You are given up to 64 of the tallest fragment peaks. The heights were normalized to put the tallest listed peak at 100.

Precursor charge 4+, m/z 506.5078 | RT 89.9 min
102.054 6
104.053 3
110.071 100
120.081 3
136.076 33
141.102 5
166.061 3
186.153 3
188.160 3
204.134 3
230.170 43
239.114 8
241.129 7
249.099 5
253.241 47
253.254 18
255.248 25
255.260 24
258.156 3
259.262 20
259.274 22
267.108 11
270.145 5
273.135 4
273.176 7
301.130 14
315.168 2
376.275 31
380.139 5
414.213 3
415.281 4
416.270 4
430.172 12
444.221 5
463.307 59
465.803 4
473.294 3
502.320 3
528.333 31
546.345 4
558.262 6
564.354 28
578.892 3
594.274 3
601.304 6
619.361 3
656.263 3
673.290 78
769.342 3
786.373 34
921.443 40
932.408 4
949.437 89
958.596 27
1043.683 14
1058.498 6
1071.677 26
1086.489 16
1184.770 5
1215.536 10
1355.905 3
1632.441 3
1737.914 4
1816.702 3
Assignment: TREGNDLYHEMITSK(tmt)
Match confidence: very high, 99%
Lower-ranked matches: none found
Chemical formula: C83[13C]4H140N23[15N]O29S; Theoretical neutral mass: 2022.0043 Da; Error: -1.1 ppm; Matched intensity: 66%; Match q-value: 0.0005; Precursor neutral mass: 2022.002 Da; Residues the ladder does not order: T1-R2, E3-G4, M11-I12
Assigned peaks:
- 102.054: immonium E
- 104.053: immonium M
- 110.071: immonium H
- 136.076: immonium Y
- 230.170: cleaved tag
- 239.114: int HE-CO
- 241.129: b2-NH3
- 249.099: int HE-H2O
- 258.156: b2
- 267.108: int HE
- 273.135: int YH-CO
- 301.130: int YH
- 376.275: y1
- 414.213: int LYH
- 430.172: int YHE
- 444.221: b4
- 463.307: y2
- 546.345: y3-H2O
- 558.262: b5
- 564.354: y3
- 656.263: b6-NH3
- 673.290: b6
- 769.342: b7-NH3
- 786.373: b7
- 921.443: a8
- 932.408: b8-NH3
- 949.437: b8
- 1058.498: a9
- 1086.489: b9
- 1215.536: b10

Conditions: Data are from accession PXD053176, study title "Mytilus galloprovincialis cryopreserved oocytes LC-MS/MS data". Sample organism: Mytilus galloprovincialis. Conditions of this sample: material: oocytes; multiplexed conditions: seawater control, DMSO 1.5 M, ethylene glycol 1.5 M, each cryoprotectant with flash freezing or monitored slow freezing; fraction: 3. The sample was digested using trypsin. Spectrometer: LTQ Orbitrap Elite.